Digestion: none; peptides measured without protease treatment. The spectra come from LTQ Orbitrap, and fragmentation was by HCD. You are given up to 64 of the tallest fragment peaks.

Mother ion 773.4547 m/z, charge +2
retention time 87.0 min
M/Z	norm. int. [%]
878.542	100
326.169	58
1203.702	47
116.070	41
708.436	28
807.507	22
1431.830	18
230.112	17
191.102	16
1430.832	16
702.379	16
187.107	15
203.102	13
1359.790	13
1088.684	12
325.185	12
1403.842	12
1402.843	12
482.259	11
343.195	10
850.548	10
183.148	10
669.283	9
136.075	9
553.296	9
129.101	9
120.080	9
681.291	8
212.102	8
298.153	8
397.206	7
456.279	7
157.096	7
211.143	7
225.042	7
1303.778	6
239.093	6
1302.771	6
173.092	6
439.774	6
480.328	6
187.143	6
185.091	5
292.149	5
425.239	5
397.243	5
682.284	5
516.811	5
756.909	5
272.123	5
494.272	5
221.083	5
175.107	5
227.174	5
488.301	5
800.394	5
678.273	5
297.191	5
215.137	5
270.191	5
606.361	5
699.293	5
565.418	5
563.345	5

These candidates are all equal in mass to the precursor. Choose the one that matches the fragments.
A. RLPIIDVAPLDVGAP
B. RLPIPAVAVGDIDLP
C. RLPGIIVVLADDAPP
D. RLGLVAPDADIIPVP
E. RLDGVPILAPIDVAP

The answer is A.

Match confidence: confident, 99%
Ion assignments:
- y1, 116.070
- int. VG-CO, 129.101
- int. VG, 157.096
- int. LP-CO, 183.148
- y2, 187.107
- int. LP, 211.143
- int. II, 227.174
- b2, 270.191
- int. DVG, 272.123
- y4-H2O, 325.185
- int. PLD, 326.169
- y4, 343.195
- int. APLD, 397.206
- int. PLDV, 425.239
- b8^2+, 439.774
- b4, 480.328
- int. PLDVG, 482.259
- b9^2+, 488.301
- y6-H2O, 553.296
- b6, 708.436
- b7, 807.507
- a8, 850.548
- b8, 878.542
- b10, 1088.684
- b11, 1203.702
- b12, 1302.771
- b12 isotope, 1303.778
- b13, 1359.790
- a14, 1402.843
- a14 isotope, 1403.842
- b14, 1430.832
- b14 isotope, 1431.830